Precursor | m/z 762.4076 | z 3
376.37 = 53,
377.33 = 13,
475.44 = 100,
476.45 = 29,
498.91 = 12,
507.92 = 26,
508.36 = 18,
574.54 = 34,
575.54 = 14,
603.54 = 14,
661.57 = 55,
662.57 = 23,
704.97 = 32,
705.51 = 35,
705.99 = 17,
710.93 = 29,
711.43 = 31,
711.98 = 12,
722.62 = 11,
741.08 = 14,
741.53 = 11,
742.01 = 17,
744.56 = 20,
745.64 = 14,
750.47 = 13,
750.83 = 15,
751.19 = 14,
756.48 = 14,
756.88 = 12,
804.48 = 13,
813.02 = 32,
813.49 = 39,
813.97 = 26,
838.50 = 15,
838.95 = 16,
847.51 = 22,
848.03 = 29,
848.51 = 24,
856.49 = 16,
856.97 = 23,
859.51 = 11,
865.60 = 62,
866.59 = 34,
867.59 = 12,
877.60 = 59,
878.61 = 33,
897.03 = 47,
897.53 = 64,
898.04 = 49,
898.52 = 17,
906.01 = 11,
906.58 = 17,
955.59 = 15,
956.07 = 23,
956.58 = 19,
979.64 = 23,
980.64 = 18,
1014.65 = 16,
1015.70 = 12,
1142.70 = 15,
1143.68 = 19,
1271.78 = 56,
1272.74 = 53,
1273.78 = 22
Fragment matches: 376.37 y1 | 475.44 y2 | 574.54 y3 | 661.57 y4 | 877.60 y6 | 1014.65 y7 | 507.92 y7++ | 1143.68 y8 | 710.93 y10++ | 603.54 b3 | 750.47 b4 | 865.60 b5 | 979.64 b6 | 1142.70 b7 | 1271.78 b8 | 704.97 b9++ | 813.02 b11++ | 856.49 b12++ | 906.01 b13++ | 955.59 b14++ | 744.56 y5-H2O | 897.03 b13-H2O++ | 847.51 b12-H2O++ or b5-H2O | 756.48 prec-H2O+++ | 377.33 y1 iso1 | 476.45 y2 iso1 | 662.57 y4 iso1 | 866.59 b5 iso1 | 878.61 y6 iso1 | 980.64 b6 iso1 | 1015.70 y7 iso1 | 1272.74 b8 iso1
Hits:
  [TMT6plex]-LLFFDNYEHN[Deamidated]TSVVK[TMT6plex]	very likely
Modified residues: a TMT 6/10/11-plex tag on the N-terminus, deamidation on N10 and a TMT 6/10/11-plex tag on K15; Monoisotopic mass: 2284.2145 Da; Error: -5.9 ppm; Bond coverage: 11 of 14; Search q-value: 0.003; Neutral mass: 2284.201 Da; Order not shown by the fragments: L1-F3, N10-T11

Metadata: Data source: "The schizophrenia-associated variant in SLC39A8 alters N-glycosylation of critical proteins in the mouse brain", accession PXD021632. Sample details: organism: Mus musculus; material: cerebral cortex; time: adult; extract: N-glycopeptides (HILIC and multi-lectin enrichment, PNGase F deglycosylated); fraction: 11. The enzyme used for digestion was trypsin. Fragmentation by CID; spectra measured on Orbitrap Fusion Lumos. Fragment masses are of low resolution, good to about 0.5 m/z.